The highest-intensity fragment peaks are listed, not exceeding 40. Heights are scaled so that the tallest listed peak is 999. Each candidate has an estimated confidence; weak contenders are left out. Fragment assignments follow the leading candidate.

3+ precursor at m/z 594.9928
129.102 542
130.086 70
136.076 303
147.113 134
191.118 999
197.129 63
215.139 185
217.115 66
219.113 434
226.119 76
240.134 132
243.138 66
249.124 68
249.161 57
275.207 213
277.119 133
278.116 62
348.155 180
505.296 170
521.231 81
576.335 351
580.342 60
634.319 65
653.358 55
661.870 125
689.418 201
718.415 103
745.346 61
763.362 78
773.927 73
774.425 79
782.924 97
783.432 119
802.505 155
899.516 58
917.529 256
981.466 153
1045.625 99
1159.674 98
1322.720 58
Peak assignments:
- y1-H2O, 129.102
- y1-NH3, 130.086
- imm(Y), 136.076
- y1, 147.113
- a2, 191.118
- b2, 219.113
- int(FE-CO), 249.124
- y2, 275.207
- int(FE), 277.119
- int(YN), 278.116
- b3, 348.155
- y4, 505.296
- int(YNKD), 521.231
- y5, 576.335
- y10++, 580.342
- y11-NH3++, 653.358
- y11++, 661.870
- y6, 689.418
- y12++, 718.415
- y13-H2O++, 773.927
- y13-NH3++, 774.425
- y13++, 782.924
- y13++ iso1, 783.432
- y7, 802.505
- y8-H2O, 899.516
- y8, 917.529
- b8, 981.466
- y9, 1045.625
- y10, 1159.674
- y11, 1322.720
Peptide matches: {"AFEIYNKDLLATEKK": 0.99}
PTMs: none | Share of listed intensity explained: 87% | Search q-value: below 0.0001 | Stretches of unproven order: A1-F2, T12-E13

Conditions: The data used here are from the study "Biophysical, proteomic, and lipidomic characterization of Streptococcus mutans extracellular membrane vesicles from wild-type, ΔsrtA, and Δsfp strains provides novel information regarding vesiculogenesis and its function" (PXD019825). The sample originates from Streptococcus mutans serotype C. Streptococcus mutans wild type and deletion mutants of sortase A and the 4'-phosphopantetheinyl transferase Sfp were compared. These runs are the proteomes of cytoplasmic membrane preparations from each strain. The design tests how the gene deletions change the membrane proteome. Sample conditions: material: cytoplasmic membrane; medium: Terleckyj defined medium; genotype: srtA deletion. The digesting enzyme was trypsin. Note that the instrument was Q Exactive HF.